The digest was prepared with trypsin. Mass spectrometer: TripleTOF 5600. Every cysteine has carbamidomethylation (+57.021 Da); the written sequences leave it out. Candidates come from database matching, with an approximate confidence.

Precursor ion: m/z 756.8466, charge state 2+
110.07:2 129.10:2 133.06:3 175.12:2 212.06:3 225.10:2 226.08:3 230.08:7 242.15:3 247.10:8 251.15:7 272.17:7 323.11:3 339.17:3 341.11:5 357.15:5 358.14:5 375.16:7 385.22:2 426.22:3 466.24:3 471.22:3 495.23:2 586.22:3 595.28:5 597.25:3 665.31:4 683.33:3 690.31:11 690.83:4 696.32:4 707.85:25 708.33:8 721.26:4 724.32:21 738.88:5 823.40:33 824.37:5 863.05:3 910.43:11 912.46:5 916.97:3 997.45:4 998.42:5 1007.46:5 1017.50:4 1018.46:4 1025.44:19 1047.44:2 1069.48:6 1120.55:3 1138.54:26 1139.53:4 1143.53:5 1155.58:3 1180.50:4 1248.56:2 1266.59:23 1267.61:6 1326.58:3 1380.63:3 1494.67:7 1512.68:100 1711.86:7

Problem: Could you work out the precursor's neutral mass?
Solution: Multiplying (m/z − 1.00728) by 2 gives a neutral mass of 1511.679 Da.

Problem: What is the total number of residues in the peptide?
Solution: Number of residues: 13.

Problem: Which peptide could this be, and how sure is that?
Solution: {"HLSQEEVSDLQNN": 0.99}

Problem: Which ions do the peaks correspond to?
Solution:
  110.07 immonium H
  133.06 y1
  230.08 y2-NH3
  247.10 y2
  251.15 b2
  358.14 y3-NH3
  375.16 y3
  466.24 b4
  471.22 y4-NH3
  595.28 b5
  690.31 y6
  690.83 b12++
  724.32 b6
  823.40 b7
  910.43 b8
  1025.44 b9
  1047.44 y9
  1138.54 b10
  1248.56 b11-H2O
  1266.59 b11
  1380.63 b12
  1512.68 parent

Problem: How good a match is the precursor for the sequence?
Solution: Calculated m/z: 756.8499; error: -4.3 ppm.

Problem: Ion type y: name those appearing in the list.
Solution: y1, y2, y3, y6 and y9.